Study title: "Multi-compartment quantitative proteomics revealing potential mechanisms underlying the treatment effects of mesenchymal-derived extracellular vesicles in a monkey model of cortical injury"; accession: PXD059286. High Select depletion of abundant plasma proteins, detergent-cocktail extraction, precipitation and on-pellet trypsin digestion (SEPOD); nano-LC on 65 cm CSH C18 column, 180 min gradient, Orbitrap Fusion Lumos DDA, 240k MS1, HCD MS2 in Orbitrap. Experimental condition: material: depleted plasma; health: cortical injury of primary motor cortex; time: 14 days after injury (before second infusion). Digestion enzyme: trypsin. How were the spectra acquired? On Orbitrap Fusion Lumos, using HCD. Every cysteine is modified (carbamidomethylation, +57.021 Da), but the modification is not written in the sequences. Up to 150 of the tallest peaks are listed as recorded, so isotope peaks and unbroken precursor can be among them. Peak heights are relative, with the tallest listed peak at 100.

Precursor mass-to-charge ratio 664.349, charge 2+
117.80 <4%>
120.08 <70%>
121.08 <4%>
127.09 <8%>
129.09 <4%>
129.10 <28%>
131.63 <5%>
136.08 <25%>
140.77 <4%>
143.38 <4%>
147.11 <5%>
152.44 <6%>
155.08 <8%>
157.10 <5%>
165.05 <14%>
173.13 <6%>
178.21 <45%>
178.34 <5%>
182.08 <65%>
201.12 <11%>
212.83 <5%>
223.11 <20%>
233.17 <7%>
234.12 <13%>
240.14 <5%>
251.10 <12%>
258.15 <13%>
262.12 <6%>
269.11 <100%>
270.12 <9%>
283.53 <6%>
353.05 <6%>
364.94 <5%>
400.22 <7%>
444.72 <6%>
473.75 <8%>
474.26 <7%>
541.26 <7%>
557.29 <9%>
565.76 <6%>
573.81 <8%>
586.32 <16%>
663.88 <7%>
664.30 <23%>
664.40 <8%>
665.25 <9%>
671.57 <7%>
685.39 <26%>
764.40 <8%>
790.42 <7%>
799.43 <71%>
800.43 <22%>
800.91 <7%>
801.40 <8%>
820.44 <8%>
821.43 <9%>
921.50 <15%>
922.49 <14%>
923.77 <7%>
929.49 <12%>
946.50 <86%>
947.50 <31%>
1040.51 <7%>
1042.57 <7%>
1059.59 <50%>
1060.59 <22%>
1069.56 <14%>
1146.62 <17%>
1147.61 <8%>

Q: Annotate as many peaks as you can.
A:
182.08 y1 +Y
269.11 y2 +S
586.32 b6
685.39 b7 +V
799.43 b8 +N
400.22 b8++
946.50 b9 +F
473.75 b9++
1059.59 b10 +L
1146.62 b11 +S
573.81 b11++
251.10 y2-H2O
240.14 b3-NH3
929.49 b9-NH3
173.13 LS-CO internal
201.12 LS internal
234.12 NF-CO internal
262.12 NF internal
120.08 imm(F)
136.08 imm(Y)
121.08 imm(F) isotope
270.12 y2 isotope
800.43 b8 isotope
947.50 b9 isotope
1060.59 b10 isotope

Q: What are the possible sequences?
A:
- KAGTDLVNFLSY (99%)

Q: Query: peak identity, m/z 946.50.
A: m/z 946.50 represents b9, namely the first 9 residues (KAGTDLVNF), charge 1+.

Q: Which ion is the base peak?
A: It is y2 at m/z 269.11: the last 2 residues (SY), charge 1+.

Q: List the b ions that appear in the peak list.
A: b6, b7, b8, b9, b10 and b11.

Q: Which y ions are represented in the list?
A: y1 and y2.